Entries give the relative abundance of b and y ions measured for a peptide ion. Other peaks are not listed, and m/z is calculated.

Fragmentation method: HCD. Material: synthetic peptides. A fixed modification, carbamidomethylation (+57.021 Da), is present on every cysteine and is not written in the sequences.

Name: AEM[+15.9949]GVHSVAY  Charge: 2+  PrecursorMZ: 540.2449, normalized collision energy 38
182.081=100 (y1),201.087=36 (b2),253.118=31 (y2),321.139=11 (b6^2+),348.122=5 (b3),
364.655=8 (b7^2+),405.144=6 (b4),440.205=4 (y8^2+),504.212=5 (b5),576.278=10 (y5),
641.271=14 (b6),675.346=1 (y6),728.303=19 (b7),732.367=3 (y7),827.372=10 (b8),
879.403=5 (y8),898.409=5 (b9)

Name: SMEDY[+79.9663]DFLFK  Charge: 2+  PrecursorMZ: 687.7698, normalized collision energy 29
147.113=49 (y1),219.080=80 (b2),294.181=58 (y2),407.265=27 (y3),554.334=26 (y4),
578.734=13 (y8^2+),644.254=10 (y9^2+),669.361=8 (y5),912.390=44 (y6),1027.417=100 (y7),
1156.460=79 (y8)

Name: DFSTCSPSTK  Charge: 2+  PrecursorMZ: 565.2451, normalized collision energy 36
147.113=19 (y1),248.160=22 (y2),263.103=41 (b2),335.193=13 (y3),350.135=9 (b3),
432.245=93 (y4),519.277=43 (y5),679.308=52 (y6),780.356=38 (y7),867.388=100 (y8)

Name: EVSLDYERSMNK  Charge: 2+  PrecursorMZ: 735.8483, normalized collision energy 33
147.113=23 (y1),229.118=48 (b2),261.156=37 (y2),316.150=57 (b3),392.196=5 (y3),
429.234=1 (b4),464.221=16 (y7^2+),479.228=10 (y4),521.735=7 (y8^2+),544.261=4 (b5),
578.277=21 (y9^2+),621.793=74 (y10^2+),635.329=21 (y5),671.327=17 (y11^2+),707.325=1 (b6),
764.372=27 (y6),927.435=65 (y7),992.468=4 (b8),1042.462=92 (y8),1079.500=7 (b9),
1155.546=29 (y9),1210.541=12 (b10),1242.578=100 (y10),1324.584=14 (b11),1341.647=2 (y11)